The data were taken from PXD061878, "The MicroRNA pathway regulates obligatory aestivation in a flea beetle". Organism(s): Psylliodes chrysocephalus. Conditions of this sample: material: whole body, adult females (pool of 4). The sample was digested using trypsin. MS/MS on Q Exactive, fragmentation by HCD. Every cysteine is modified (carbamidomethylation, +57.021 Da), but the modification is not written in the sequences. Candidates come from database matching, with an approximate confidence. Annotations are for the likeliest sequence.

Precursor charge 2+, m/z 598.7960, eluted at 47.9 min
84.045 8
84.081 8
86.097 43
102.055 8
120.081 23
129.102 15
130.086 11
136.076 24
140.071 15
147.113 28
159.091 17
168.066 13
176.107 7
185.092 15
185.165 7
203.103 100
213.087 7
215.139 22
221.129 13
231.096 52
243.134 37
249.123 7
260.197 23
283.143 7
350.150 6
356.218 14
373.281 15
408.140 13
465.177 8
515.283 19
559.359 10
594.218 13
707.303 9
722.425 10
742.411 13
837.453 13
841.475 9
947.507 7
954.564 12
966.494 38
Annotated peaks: 147.113 is y1 +K, 260.197 is y2 +I, 373.281 is y3 +I, 559.359 is y4 +W, 722.425 is y5 +Y, 837.453 is y6 +D, 966.494 is y7 +E, 231.096 is b2 +TE, 129.102 is y1-H2O, 130.086 is y1-NH3, 213.087 is b2-H2O, 203.103 is a2, 350.150 is internal YW, 408.140 is internal EDY, 465.177 is internal DYW, 594.218 is internal EDYW, 84.045 is E-H2O immonium, 84.081 is K-NH3 immonium, 86.097 is L/I immonium, 102.055 is E immonium, 136.076 is Y immonium, 159.091 is W immonium
Sequences that fit:
1) TEEDYWIIK | high
Formula: C56H81N11O18; Theoretical neutral mass: 1195.5761 Da; Intensity explained: 65%; Source protein: Uncharacterized protein (PSYICH_LOCUS13381, A0A9P0GET6); Species: Psylliodes chrysocephalus; Precursor neutral mass: 1195.577 Da